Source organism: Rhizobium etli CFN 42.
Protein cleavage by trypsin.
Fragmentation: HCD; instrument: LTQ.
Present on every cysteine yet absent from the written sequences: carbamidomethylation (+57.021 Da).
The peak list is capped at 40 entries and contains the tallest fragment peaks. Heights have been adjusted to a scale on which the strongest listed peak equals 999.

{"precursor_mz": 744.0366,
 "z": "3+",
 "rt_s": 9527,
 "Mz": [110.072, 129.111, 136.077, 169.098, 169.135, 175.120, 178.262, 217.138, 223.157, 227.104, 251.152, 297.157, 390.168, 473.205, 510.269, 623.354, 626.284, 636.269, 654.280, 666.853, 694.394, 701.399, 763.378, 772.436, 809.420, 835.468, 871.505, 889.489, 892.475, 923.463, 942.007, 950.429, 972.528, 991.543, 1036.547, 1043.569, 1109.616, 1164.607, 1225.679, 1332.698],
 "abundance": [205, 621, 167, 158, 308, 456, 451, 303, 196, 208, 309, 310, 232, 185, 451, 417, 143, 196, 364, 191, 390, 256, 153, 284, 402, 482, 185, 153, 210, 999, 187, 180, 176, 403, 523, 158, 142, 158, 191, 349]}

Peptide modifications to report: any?
Modifications to report: none.

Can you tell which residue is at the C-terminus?
The residue is arginine (R).

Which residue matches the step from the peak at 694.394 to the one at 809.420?
A gap of 115.026 fits aspartate (D), residue mass 115.027.

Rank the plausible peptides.
1. LMPEYTYPAQINDALTAYR, 99%

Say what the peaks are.
923.46 -> y8 | 1036.55 -> y9 | 175.12 -> y1 | 510.27 -> y4 | 623.35 -> y5 | 809.42 -> y7 | 694.39 -> y6 | 654.28 -> int(PEYTY) | 1332.70 -> y12 | 297.16 -> int(PAQ) | 217.14 -> a2 | 390.17 -> int(PEY) | 227.10 -> int(PE) | 666.85 -> y12++ | 136.08 -> immonium Y | 169.10 -> int(PA) | 1164.61 -> y10

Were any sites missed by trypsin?
Zero.

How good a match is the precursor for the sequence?
Error in ppm: +4.6 (calculated m/z 744.0331).

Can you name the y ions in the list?
y1, y4, y5, y6, y7, y8, y9, y10 and y12.

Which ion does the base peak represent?
m/z 923.463 corresponds to y8, i.e. the last 8 residues (NDALTAYR), charge 1+.